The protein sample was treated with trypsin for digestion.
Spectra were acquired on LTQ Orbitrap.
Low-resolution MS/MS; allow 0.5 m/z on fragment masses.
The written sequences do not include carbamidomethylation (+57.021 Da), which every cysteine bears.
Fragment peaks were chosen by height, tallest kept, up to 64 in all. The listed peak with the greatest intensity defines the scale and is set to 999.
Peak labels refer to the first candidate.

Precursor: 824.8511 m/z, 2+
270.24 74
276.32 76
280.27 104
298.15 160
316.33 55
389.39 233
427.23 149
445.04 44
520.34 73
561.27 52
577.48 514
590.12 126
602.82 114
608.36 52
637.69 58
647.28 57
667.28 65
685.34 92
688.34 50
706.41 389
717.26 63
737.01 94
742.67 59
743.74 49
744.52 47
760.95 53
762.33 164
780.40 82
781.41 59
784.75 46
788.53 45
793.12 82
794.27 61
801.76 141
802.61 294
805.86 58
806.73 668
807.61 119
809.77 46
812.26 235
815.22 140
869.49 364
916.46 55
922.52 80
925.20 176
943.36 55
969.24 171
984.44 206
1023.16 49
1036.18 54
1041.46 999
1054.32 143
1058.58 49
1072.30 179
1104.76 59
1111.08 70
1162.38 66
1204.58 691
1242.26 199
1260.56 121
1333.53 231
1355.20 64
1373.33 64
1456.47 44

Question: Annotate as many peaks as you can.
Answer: 276.32: y_2; 389.39: y_3; 520.34: y_4; 577.48: y_5; 706.41: y_6; 869.49: y_7; 984.44: y_8; 1041.46: y_9; 1204.58: y_10; 602.82: y_10++; 1333.53: y_11; 667.28: y_11++; 316.33: b_2; 445.04: b_3; 608.36: b_4; 780.40: b_6; 943.36: b_7; 1072.30: b_8; 1260.56: b_10; 688.34: y_6-H2O; 298.15: b_2-H2O; 427.23: b_3-H2O; 590.12: b_4-H2O; 647.28: b_5-H2O; 762.33: b_6-H2O; 925.20: b_7-H2O; 1054.32: b_8-H2O; 1456.47: b_12-H2O

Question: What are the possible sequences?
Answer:
#1 EWEYGDYEGMLTR, 99%

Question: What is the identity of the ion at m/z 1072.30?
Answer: m/z: 1072.30 | Ion: b_8 | Description: the first 8 residues (EWEYGDYE), charge 1+

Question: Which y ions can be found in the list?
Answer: y2, y3, y4, y5, y6, y7, y8, y9, y10 and y11.

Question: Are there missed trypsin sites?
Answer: Zero.